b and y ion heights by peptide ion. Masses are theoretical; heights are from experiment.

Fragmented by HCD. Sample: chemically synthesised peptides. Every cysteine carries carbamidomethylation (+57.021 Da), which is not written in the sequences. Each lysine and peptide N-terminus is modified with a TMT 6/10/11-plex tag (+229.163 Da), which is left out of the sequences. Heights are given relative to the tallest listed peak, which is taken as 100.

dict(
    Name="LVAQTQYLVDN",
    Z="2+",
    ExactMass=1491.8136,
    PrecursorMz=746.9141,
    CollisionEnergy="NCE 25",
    peaks={133.061: (22, "y(1)"), 248.088: (53, "y(2)"), 343.254: (3, "b(1)"), 347.156: (36, "y(3)"), 442.323: (8, "b(2)"), 460.240: (17, "y(4)"), 513.360: (8, "b(3)"), 623.304: (6, "y(5)"), 641.418: (33, "b(4)"), 742.466: (22, "b(5)"), 870.525: (100, "b(6)"), 1033.588: (75, "b(7)"), 1146.672: (56, "b(8)"), 1245.740: (19, "b(9)")}
)

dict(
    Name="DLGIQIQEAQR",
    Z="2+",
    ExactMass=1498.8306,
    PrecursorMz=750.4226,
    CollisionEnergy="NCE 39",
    peaks={175.119: (62, "y(1)"), 303.178: (13, "y(2)"), 345.197: (100, "b(1)"), 374.215: (42, "y(3)"), 458.281: (26, "b(2)"), 503.257: (9, "y(4)"), 515.303: (68, "b(3)"), 628.387: (60, "b(4)"), 631.316: (9, "y(5)"), 744.400: (15, "y(6)"), 756.445: (92, "b(5)"), 869.529: (33, "b(6)"), 872.458: (19, "y(7)"), 985.543: (8, "y(8)"), 997.588: (17, "b(7)"), 1042.564: (43, "y(9)"), 1126.631: (19, "b(8)"), 1155.648: (69, "y(10)"), 1197.668: (11, "b(9)"), 1325.726: (11, "b(10)")}
)

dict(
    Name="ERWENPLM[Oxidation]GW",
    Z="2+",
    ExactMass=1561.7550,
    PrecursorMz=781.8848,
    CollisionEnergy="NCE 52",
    peaks={205.097: (44, "y(1)"), 262.119: (32, "y(2)"), 359.213: (100, "b(1)"), 472.743: (44, "b(5)++"), 515.314: (66, "b(2)"), 521.269: (35, "b(6)++"), 701.393: (16, "b(3)"), 830.436: (47, "b(4)"), 944.479: (68, "b(5)")}
)

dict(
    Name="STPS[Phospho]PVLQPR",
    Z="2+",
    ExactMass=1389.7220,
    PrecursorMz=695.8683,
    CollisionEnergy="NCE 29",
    peaks={175.119: (17, "y(1)"), 272.172: (29, "y(2)"), 317.202: (25, "b(1)"), 400.230: (27, "y(3)"), 418.250: (46, "b(2)"), 513.314: (12, "y(4)"), 682.301: (6, "b(4)"), 709.436: (100, "y(6)"), 878.422: (5, "b(6)"), 973.487: (9, "y(8)"), 991.506: (7, "b(7)"), 1119.565: (7, "b(8)")}
)

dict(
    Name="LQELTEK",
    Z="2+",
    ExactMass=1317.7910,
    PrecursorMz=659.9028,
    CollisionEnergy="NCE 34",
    peaks={343.254: (100, "b(1)"), 376.276: (88, "y(1)"), 471.313: (54, "b(2)"), 505.318: (40, "y(2)"), 600.355: (81, "b(3)"), 606.366: (68, "y(3)"), 713.440: (44, "b(4)"), 719.450: (51, "y(4)"), 814.487: (22, "b(5)"), 848.493: (36, "y(5)"), 943.530: (28, "b(6)"), 976.551: (52, "y(6)")}
)

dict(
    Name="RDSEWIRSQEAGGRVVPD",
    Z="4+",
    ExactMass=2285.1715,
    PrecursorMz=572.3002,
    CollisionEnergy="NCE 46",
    peaks={134.045: (2, "y(1)"), 193.639: (13, "b(1)++"), 231.098: (100, "y(2)"), 251.153: (35, "b(2)++"), 294.669: (6, "b(3)++"), 330.166: (2, "y(3)"), 359.190: (32, "b(4)++"), 386.271: (6, "b(1)"), 391.551: (6, "b(7)+++"), 420.561: (2, "b(8)+++"), 424.221: (4, "y(12)+++"), 452.230: (25, "b(5)++"), 463.247: (3, "b(9)+++"), 501.298: (6, "b(2)"), 506.262: (11, "b(10)+++"), 508.772: (10, "b(6)++"), 529.941: (5, "b(11)+++"), 548.948: (10, "b(12)+++"), 567.955: (11, "b(13)+++"), 585.336: (1, "y(5)"), 586.822: (3, "b(7)++"), 588.330: (3, "b(3)"), 619.989: (6, "b(14)+++"), 630.338: (10, "b(8)++"), 635.829: (3, "y(12)++"), 642.357: (3, "y(6)"), 692.371: (2, "y(13)++"), 694.368: (2, "b(9)++"), 699.378: (14, "y(7)"), 717.373: (8, "b(4)"), 718.385: (3, "b(17)+++"), 758.889: (7, "b(10)++"), 770.416: (12, "y(8)"), 785.410: (4, "y(14)++"), 794.407: (3, "b(11)++"), 822.918: (3, "b(12)++"), 851.429: (10, "b(13)++"), 893.448: (2, "y(16)++"), 899.458: (5, "y(9)"), 903.452: (5, "b(5)"), 1016.536: (2, "b(6)"), 1114.549: (4, "y(11)")}
)

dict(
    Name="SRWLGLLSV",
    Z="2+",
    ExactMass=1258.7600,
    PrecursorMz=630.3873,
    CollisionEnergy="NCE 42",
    peaks={118.086: (32, "y(1)"), 205.118: (96, "y(2)"), 317.202: (7, "b(1)"), 318.202: (6, "y(3)"), 386.737: (11, "b(4)++"), 415.248: (90, "b(5)++"), 431.286: (22, "y(4)"), 471.790: (100, "b(6)++"), 472.290: (47, "y(8)++"), 473.303: (27, "b(2)"), 528.332: (40, "b(7)++"), 571.848: (23, "b(8)++"), 659.383: (7, "b(3)"), 772.467: (7, "b(4)"), 787.471: (7, "y(7)"), 829.488: (53, "b(5)"), 942.572: (44, "b(6)"), 943.572: (31, "y(8)"), 1055.656: (7, "b(7)")}
)